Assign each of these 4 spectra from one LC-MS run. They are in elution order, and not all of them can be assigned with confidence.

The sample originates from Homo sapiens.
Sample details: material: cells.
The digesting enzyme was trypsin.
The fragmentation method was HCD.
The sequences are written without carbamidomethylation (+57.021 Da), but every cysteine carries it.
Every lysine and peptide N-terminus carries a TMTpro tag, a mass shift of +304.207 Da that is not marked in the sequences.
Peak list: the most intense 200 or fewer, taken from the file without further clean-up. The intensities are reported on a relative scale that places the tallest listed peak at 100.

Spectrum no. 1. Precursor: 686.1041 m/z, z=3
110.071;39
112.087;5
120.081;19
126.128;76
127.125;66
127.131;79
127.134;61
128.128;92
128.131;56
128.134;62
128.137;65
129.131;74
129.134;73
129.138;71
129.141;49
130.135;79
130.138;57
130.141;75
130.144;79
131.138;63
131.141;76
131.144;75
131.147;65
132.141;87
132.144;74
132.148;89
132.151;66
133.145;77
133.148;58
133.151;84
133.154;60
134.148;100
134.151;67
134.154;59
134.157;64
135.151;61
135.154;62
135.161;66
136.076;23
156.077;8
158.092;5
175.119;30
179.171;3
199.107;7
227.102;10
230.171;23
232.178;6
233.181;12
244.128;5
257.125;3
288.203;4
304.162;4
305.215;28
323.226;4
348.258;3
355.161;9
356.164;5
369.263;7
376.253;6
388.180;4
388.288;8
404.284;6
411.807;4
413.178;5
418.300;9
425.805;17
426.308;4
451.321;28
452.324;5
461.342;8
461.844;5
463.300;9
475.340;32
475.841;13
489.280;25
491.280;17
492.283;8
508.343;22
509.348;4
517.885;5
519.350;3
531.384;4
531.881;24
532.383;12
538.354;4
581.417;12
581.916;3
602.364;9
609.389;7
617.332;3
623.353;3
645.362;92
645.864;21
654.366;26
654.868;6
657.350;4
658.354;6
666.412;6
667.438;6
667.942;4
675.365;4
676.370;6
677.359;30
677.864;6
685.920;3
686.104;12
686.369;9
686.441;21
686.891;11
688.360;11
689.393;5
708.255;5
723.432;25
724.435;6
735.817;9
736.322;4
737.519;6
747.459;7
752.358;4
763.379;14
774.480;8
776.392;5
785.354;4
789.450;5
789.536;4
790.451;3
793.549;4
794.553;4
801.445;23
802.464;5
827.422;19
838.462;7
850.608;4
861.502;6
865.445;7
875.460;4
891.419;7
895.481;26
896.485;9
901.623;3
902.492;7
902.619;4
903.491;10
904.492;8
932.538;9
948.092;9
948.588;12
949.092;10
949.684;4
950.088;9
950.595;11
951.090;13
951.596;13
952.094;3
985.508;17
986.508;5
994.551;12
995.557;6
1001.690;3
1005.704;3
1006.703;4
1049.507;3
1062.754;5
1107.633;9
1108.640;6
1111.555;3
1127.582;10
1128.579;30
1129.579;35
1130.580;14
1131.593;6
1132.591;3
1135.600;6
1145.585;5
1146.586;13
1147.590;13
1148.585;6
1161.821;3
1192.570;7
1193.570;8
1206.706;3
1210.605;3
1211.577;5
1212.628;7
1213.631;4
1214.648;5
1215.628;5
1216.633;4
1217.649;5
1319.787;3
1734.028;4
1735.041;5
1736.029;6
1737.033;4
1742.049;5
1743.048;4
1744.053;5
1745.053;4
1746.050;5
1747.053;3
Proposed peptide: KIVEEERLK (confidence 0.75)
Labelled peaks: 112.087 (imm R-NH3) | 126.128 (reporter) | 127.125 (reporter) | 127.131 (reporter) | 127.134 (reporter) | 128.128 (reporter) | 128.131 (reporter) | 128.134 (reporter) | 128.137 (reporter) | 129.131 (reporter) | 129.134 (reporter) | 129.138 (reporter) | 129.141 (reporter) | 130.135 (reporter) | 130.138 (reporter) | 130.141 (reporter) | 130.144 (reporter) | 131.138 (reporter) | 131.141 (reporter) | 131.144 (reporter) | 131.147 (reporter) | 132.141 (reporter) | 132.144 (reporter) | 132.148 (reporter) | 132.151 (reporter) | 133.145 (reporter) | 133.148 (reporter) | 133.151 (reporter) | 133.154 (reporter) | 134.148 (reporter) | 134.151 (reporter) | 134.154 (reporter) | 134.157 (reporter) | 135.151 (reporter) | 135.154 (reporter) | 135.161 (reporter) | 305.215 (whole tag) | 369.263 (b1++) | 425.805 (b2++) | 426.308 (b2++ 13C) | 451.321 (y1+) | 452.324 (y1+ 13C) | 475.340 (b3++) | 475.841 (b3++ 13C) | 686.104 (prec+++) | 686.441 (prec+++ 13C) | 737.519 (b1+) | 850.608 (b2+) | 1107.633 (y6+) | 1108.640 (y6+ 13C) | 1206.706 (y7+) | 1319.787 (y8+)

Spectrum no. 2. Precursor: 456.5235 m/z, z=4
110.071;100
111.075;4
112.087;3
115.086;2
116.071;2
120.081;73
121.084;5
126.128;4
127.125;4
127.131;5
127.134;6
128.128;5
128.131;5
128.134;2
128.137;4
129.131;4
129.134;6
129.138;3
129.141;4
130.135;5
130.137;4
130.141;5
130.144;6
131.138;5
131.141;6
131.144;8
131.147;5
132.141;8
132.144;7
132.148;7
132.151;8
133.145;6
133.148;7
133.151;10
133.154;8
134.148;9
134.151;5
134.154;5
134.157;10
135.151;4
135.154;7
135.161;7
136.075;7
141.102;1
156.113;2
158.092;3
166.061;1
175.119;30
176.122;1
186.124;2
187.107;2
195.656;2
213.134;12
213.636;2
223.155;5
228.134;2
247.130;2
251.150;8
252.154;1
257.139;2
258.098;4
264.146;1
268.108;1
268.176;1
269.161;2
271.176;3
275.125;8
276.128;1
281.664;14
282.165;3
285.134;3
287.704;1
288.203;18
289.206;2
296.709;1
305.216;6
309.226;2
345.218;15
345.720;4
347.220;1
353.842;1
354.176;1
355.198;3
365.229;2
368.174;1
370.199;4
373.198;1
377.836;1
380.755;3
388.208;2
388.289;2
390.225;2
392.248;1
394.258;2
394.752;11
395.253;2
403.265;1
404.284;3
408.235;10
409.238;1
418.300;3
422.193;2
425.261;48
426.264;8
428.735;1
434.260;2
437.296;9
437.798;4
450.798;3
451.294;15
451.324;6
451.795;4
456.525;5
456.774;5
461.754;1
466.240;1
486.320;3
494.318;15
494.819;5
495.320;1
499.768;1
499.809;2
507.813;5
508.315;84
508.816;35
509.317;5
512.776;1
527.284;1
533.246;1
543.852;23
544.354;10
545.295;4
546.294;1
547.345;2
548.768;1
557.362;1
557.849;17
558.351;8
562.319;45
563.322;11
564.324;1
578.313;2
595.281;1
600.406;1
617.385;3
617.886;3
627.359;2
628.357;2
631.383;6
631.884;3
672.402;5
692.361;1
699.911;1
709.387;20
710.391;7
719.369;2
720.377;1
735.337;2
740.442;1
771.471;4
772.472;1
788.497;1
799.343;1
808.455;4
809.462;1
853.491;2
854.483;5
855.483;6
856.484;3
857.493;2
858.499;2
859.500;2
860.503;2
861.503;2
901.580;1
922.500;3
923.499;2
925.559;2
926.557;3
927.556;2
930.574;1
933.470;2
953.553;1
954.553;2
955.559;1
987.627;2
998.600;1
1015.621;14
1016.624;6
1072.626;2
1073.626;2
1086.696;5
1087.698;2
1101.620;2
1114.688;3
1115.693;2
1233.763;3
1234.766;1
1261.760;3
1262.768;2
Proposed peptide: IRDVINVFHHLR (confidence 0.99)
Share of listed intensity explained: 81%; From protein: Cyclin-L1 (CCNL1, Q9UK58); Stretches of unproven order: none
Labelled peaks: 110.071 (imm H) | 111.075 (imm H 13C) | 112.087 (imm R-NH3) | 120.081 (imm F) | 121.084 (imm F 13C) | 126.128 (reporter) | 127.125 (reporter) | 127.131 (reporter) | 127.134 (reporter) | 128.128 (reporter) | 128.131 (reporter) | 128.134 (reporter) | 128.137 (reporter) | 129.131 (reporter) | 129.134 (reporter) | 129.138 (reporter) | 129.141 (reporter) | 130.135 (reporter) | 130.137 (reporter) | 130.141 (reporter) | 130.144 (reporter) | 131.138 (reporter) | 131.141 (reporter) | 131.144 (reporter) | 131.147 (reporter) | 132.141 (reporter) | 132.144 (reporter) | 132.148 (reporter) | 132.151 (reporter) | 133.145 (reporter) | 133.148 (reporter) | 133.151 (reporter) | 133.154 (reporter) | 134.148 (reporter) | 134.151 (reporter) | 134.154 (reporter) | 134.157 (reporter) | 135.151 (reporter) | 135.154 (reporter) | 135.161 (reporter) | 158.092 (y1-NH3+) | 175.119 (y1+) | 176.122 (y1+ 13C) | 213.134 (y3++) | 213.636 (y3++ 13C) | 223.155 (int(HL-CO)) | 228.134 (int(IN)) | 247.130 (int(HH-CO)) | 251.150 (int(HL)) | 252.154 (int(HL) 13C) | 257.139 (int(FH-CO)) | 271.176 (y2-NH3+) | 275.125 (int(HH)) | 276.128 (int(HH) 13C) | 281.664 (y4++) | 282.165 (y4++ 13C) | 285.134 (int(FH)) | 287.704 (b2++) | 288.203 (y2+) | 289.206 (y2+ 13C) | 305.216 (whole tag) | 345.218 (b3++) | 345.720 (b3++ 13C) | 355.198 (y5++) | 388.208 (int(HHL)) | 394.752 (b4++) | 395.253 (b4++ 13C) | 408.235 (y3-NH3+) | 409.238 (y3-NH3+ 13C) | 418.300 (b1+) | 422.193 (int(FHH)) | 425.261 (y3+) | 426.264 (y3+ 13C) | 451.294 (b5++) | 451.795 (b5++ 13C) | 456.525 (prec++++) | 456.774 (prec++++ 13C) | 461.754 (y7++) | 508.315 (b6++) | 508.816 (b6++ 13C) | 509.317 (b6++ 13C2) | 545.295 (y4-NH3+) | 546.294 (y4-NH3+ 13C) | 557.849 (b7++) | 558.351 (b7++ 13C) | 562.319 (y4+) | 563.322 (y4+ 13C) | 564.324 (y4+ 13C2) | 631.383 (b8++) | 631.884 (b8++ 13C) | 672.402 (b3-NH3+) | 692.361 (y5-NH3+) | 699.911 (b9++) | 709.387 (y5+) | 710.391 (y5+ 13C) | 771.471 (b4-NH3+) | 772.472 (b4-NH3+ 13C) | 788.497 (b4+) | 808.455 (y6+) | 809.462 (y6+ 13C) | 901.580 (b5+) | 922.500 (y7+) | 923.499 (y7+ 13C) | 987.627 (a6+) | 998.600 (b6-NH3+) | 1015.621 (b6+) | 1016.624 (b6+ 13C) | 1086.696 (a7+) | 1087.698 (a7+ 13C) | 1114.688 (b7+) | 1115.693 (b7+ 13C) | 1233.763 (a8+) | 1234.766 (a8+ 13C) | 1261.760 (b8+) | 1262.768 (b8+ 13C)

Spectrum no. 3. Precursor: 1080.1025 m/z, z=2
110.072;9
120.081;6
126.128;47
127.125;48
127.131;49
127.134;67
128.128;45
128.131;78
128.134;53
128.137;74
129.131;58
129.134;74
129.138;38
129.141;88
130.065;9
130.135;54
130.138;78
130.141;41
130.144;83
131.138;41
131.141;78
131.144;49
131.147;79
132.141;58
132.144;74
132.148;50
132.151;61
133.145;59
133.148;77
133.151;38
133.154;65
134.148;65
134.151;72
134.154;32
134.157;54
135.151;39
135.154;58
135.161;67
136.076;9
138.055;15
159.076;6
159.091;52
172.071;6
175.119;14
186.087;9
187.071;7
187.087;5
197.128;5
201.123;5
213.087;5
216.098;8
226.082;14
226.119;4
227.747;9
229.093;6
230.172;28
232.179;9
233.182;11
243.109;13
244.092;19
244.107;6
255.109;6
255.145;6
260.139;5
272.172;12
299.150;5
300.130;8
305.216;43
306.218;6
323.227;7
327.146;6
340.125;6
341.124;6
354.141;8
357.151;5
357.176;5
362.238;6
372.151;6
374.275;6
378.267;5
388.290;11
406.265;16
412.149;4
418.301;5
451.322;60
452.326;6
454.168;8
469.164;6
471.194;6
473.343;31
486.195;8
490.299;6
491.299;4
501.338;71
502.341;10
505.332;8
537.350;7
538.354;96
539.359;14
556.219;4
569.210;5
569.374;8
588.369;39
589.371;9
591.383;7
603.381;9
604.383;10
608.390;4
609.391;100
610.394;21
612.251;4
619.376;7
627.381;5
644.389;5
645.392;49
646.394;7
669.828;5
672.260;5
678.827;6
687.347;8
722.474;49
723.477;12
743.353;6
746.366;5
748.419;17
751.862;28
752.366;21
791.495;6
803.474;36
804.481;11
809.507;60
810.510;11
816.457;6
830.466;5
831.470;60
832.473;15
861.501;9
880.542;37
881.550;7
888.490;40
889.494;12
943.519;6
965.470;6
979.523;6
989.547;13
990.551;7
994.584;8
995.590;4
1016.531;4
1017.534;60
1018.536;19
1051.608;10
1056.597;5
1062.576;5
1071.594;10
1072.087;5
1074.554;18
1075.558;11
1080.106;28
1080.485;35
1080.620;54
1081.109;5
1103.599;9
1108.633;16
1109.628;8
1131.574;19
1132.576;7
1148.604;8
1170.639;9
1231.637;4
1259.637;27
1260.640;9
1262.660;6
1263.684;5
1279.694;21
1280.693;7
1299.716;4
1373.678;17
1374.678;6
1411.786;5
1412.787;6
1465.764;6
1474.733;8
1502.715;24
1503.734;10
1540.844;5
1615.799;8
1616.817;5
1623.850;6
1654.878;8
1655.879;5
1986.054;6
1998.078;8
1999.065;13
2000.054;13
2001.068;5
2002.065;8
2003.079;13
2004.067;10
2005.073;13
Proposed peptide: TVNELQNLSSAEVVVPR (confidence 0.90)
Share of listed intensity explained: 54%; From protein: Insulin-like growth factor 2 mRNA-binding protein 3 (IGF2BP3, O00425); Stretches of unproven order: S9-E12
Labelled peaks: 126.128 (reporter) | 127.125 (reporter) | 127.131 (reporter) | 127.134 (reporter) | 128.128 (reporter) | 128.131 (reporter) | 128.134 (reporter) | 128.137 (reporter) | 129.131 (reporter) | 129.134 (reporter) | 129.138 (reporter) | 129.141 (reporter) | 130.135 (reporter) | 130.138 (reporter) | 130.141 (reporter) | 130.144 (reporter) | 131.138 (reporter) | 131.141 (reporter) | 131.144 (reporter) | 131.147 (reporter) | 132.141 (reporter) | 132.144 (reporter) | 132.148 (reporter) | 132.151 (reporter) | 133.145 (reporter) | 133.148 (reporter) | 133.151 (reporter) | 133.154 (reporter) | 134.148 (reporter) | 134.151 (reporter) | 134.154 (reporter) | 134.157 (reporter) | 135.151 (reporter) | 135.154 (reporter) | 135.161 (reporter) | 175.119 (y1+) | 255.145 (y2-NH3+) | 272.172 (y2+) | 305.216 (whole tag) | 306.218 (whole tag 13C) | 378.267 (a1+) | 406.265 (b1+) | 505.332 (b2+) | 569.374 (y5+) | 591.383 (a3+) | 619.376 (b3+) | 748.419 (b4+) | 861.501 (b5+) | 943.519 (y9+) | 989.547 (b6+) | 990.551 (b6+ 13C) | 1056.597 (y10+) | 1071.594 (prec-NH3++) | 1072.087 (prec-NH3++ 13C) | 1080.106 (prec++) | 1103.599 (b7+) | 1170.639 (y11+) | 1411.786 (y13+) | 1412.787 (y13+ 13C) | 1540.844 (y14+) | 1654.878 (y15+) | 1655.879 (y15+ 13C)

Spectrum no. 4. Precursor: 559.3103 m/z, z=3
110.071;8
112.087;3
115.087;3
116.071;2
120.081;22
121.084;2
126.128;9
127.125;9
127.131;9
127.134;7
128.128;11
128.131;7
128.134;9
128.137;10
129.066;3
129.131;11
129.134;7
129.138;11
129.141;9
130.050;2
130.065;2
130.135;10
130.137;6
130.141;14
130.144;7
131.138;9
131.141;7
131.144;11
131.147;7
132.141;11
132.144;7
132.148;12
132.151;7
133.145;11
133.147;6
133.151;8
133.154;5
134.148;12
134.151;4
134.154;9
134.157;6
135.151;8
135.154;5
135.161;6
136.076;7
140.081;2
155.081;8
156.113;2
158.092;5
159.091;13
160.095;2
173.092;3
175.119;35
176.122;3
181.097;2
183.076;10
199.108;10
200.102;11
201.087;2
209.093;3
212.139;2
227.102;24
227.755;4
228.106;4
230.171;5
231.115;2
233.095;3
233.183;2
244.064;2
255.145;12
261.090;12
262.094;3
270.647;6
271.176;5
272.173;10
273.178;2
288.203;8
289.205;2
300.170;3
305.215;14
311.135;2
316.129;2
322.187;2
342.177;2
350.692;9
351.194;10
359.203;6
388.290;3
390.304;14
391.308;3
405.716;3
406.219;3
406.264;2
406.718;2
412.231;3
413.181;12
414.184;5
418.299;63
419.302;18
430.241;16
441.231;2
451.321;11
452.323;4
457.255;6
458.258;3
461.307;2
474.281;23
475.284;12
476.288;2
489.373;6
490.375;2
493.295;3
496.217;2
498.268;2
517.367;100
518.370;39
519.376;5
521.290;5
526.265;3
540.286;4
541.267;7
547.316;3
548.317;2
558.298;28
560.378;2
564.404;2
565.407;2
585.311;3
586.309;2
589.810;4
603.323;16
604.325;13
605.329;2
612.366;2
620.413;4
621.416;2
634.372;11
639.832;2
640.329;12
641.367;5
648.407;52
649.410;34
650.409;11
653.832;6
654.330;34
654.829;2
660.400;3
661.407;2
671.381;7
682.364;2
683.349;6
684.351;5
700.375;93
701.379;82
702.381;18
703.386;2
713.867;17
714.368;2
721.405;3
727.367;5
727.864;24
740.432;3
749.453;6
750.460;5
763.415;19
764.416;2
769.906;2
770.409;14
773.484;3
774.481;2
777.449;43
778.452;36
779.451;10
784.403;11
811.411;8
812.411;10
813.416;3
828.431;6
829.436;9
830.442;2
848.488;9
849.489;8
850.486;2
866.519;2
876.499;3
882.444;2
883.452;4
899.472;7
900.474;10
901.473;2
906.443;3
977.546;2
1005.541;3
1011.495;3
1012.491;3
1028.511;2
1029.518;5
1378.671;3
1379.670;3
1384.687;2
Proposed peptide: LVMEAQPEWLR (confidence 0.99)
Share of listed intensity explained: 72%; From protein: Protein bicaudal D homolog 2 (BICD2, Q8TD16); Stretches of unproven order: none
Labelled peaks: 112.087 (imm R-NH3) | 126.128 (reporter) | 127.125 (reporter) | 127.131 (reporter) | 127.134 (reporter) | 128.128 (reporter) | 128.131 (reporter) | 128.134 (reporter) | 128.137 (reporter) | 129.131 (reporter) | 129.134 (reporter) | 129.138 (reporter) | 129.141 (reporter) | 130.135 (reporter) | 130.137 (reporter) | 130.141 (reporter) | 130.144 (reporter) | 131.138 (reporter) | 131.141 (reporter) | 131.144 (reporter) | 131.147 (reporter) | 132.141 (reporter) | 132.144 (reporter) | 132.148 (reporter) | 132.151 (reporter) | 133.145 (reporter) | 133.147 (reporter) | 133.151 (reporter) | 133.154 (reporter) | 134.148 (reporter) | 134.151 (reporter) | 134.154 (reporter) | 134.157 (reporter) | 135.151 (reporter) | 135.154 (reporter) | 135.161 (reporter) | 158.092 (y1-NH3+) | 159.091 (imm W) | 160.095 (imm W 13C) | 173.092 (int(EA-CO)) | 175.119 (y1+) | 176.122 (y1+ 13C) | 183.076 (int(EA-H2O)) | 199.108 (int(PE-CO)) | 200.102 (int(AQ)) | 201.087 (int(EA)) | 209.093 (int(PE-H2O)) | 227.102 (int(PE)) | 228.106 (int(PE) 13C) | 231.115 (int(VM)) | 233.095 (int(ME-CO)) | 261.090 (int(ME)) | 262.094 (int(ME) 13C) | 271.176 (y2-NH3+) | 288.203 (y2+) | 289.205 (y2+ 13C) | 300.170 (int(WL)) | 305.215 (whole tag) | 316.129 (int(EW)) | 342.177 (y5-NH3++) | 350.692 (y5++) | 390.304 (a1+) | 391.308 (a1+ 13C) | 405.716 (y6-H2O++) | 413.181 (int(PEW)) | 414.184 (int(PEW) 13C) | 418.299 (b1+) | 419.302 (b1+ 13C) | 441.231 (y7-H2O++) | 457.255 (y3-NH3+) | 458.258 (y3-NH3+ 13C) | 474.281 (y3+) | 475.284 (y3+ 13C) | 476.288 (y3+ 13C2) | 489.373 (a2+) | 490.375 (a2+ 13C) | 517.367 (b2+) | 518.370 (b2+ 13C) | 519.376 (b2+ 13C2) | 526.265 (int(PEWL)) | 585.311 (y4-H2O+) | 603.323 (y4+) | 604.325 (y4+ 13C) | 605.329 (y4+ 13C2) | 620.413 (a3+) | 621.416 (a3+ 13C) | 648.407 (b3+) | 649.410 (b3+ 13C) | 650.409 (b3+ 13C2) | 682.364 (y5-H2O+) | 683.349 (y5-NH3+) | 684.351 (y5-NH3+ 13C) | 700.375 (y5+) | 701.379 (y5+ 13C) | 702.381 (y5+ 13C2) | 703.386 (y5+ 13C3) | 749.453 (a4+) | 750.460 (a4+ 13C) | 777.449 (b4+) | 778.452 (b4+ 13C) | 779.451 (b4+ 13C2) | 811.411 (y6-NH3+) | 828.431 (y6+) | 848.488 (b5+) | 849.489 (b5+ 13C) | 850.486 (b5+ 13C2) | 882.444 (y7-NH3+) | 899.472 (y7+) | 1011.495 (y8-NH3+) | 1012.491 (y8-NH3+ 13C) | 1028.511 (y8+)
Probably mixed in: TLDSWRDEFLIQASPR (4+), giving 272.173 (y2+) | 359.203 (y3+) | 430.241 (y4+) | 558.298 (y5+) | 634.372 (b3+) | 671.381 (y6+) | 721.405 (b4+)